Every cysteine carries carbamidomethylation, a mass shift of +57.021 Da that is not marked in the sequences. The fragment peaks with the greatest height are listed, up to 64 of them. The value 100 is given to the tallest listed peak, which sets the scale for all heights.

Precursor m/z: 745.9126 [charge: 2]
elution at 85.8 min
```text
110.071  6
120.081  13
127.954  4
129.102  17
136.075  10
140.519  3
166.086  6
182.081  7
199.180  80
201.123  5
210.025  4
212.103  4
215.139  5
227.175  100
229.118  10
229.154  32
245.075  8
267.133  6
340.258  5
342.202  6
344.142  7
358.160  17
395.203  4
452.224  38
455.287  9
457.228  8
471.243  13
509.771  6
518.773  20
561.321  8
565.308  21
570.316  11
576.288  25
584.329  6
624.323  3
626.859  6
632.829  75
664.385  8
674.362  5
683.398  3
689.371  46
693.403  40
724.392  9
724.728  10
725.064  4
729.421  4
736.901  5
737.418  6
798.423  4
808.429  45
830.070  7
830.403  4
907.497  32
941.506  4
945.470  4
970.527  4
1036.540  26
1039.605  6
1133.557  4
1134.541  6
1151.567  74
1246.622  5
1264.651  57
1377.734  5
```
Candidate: ILIDEVDKIGRGY
Estimated probability: 99%
Not ruled out: none
Molecular formula: C67H111N17O21
Explained intensity: 81%
Backbone bonds with an ion: 12 of 12
From protein: Lon protease homolog, mitochondrial (LONP1, P36776)
Position in protein: 587-599
Stretches of unproven order: none
Assignments: 136.075 imm Y, 182.081 y1, 199.180 a2, 201.123 int. ID-CO, 227.175 b2, 229.118 int. ID, 245.075 int. DE, 340.258 b3, 342.202 int. LID, 344.142 int. DEV, 358.160 int. IDE, 395.203 y3, 452.224 y4, 455.287 b4, 457.228 int. IDEV, 471.243 int. LIDE, 509.771 y9-H2O++, 518.773 y9++, 565.308 y5, 576.288 y10++, 584.329 b5, 626.859 b11++, 632.829 y11++, 683.398 b6, 689.371 y12++, 693.403 y6, 736.901 parent-H2O++, 798.423 b7, 808.429 y7, 907.497 y8, 1036.540 y9, 1039.605 b9, 1133.557 y10-H2O, 1134.541 y10-NH3, 1151.567 y10, 1264.651 y11, 1377.734 y12

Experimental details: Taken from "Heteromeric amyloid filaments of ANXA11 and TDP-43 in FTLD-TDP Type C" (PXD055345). Sample: Homo sapiens. Experimental condition: material: prefrontal cortex, sarkosyl-insoluble filament extract; clinical group: FTLD-TDP type C; extract: sarkosyl-insoluble, chymotrypsin digest; fraction: 4. Proteolysis was carried out with chymotrypsin. Instrument: Q Exactive Plus (fragmentation by HCD).